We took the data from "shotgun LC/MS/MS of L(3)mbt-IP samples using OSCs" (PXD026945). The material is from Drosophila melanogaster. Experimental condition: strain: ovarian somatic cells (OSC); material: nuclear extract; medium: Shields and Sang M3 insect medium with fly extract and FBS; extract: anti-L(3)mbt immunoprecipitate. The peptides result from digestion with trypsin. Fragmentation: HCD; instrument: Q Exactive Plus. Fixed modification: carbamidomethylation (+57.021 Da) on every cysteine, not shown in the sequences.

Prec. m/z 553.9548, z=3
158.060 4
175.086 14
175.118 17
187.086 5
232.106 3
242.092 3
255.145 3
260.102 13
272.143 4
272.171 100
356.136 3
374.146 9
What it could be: unknown
Neutral mass: 1658.843 Da